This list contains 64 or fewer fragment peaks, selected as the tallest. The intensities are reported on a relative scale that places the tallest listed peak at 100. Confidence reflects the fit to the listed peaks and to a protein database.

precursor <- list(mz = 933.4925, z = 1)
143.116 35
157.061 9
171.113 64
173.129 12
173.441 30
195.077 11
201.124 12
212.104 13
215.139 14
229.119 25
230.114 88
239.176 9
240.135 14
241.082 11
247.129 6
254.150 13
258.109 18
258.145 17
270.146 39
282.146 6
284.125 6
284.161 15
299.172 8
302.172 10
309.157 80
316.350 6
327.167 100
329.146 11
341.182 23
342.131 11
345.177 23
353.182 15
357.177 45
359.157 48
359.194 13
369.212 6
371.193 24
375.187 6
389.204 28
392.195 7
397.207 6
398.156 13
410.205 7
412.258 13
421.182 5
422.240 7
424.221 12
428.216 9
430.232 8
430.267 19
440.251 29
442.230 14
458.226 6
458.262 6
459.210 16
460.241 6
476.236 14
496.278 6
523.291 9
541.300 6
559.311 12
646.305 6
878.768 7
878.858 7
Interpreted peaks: 143.116 = a2; 171.113 = b2; 229.119 = y2-H2O; 247.129 = y2; 258.145 = b3; 284.161 = int(SIT-H2O); 302.172 = int(SIT); 327.167 = b4-H2O; 345.177 = b4; 357.177 = y3-H2O; 359.157 = int(TQE); 375.187 = y3; 389.204 = int(SSIT); 430.232 = int(SITQ); 430.267 = a5; 440.251 = b5-H2O; 458.226 = y4-H2O; 458.262 = b5; 459.210 = y4-NH3; 476.236 = y4; 541.300 = b6-H2O; 559.311 = b6
ID: AVSSITQEV (confidence 0.99)
PTMs: none
Elemental formula: C39H68N10O16
Precursor mass error: +4.0 ppm
Share of listed intensity explained: 46%
From protein: PR domain zinc finger protein 4 (PRDM4, Q9UKN5)
Taxon: Homo sapiens

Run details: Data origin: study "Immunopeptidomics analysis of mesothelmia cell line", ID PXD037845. Source species: Homo sapiens. Prep note: protease digestion skipped. MS instrument: Orbitrap Fusion.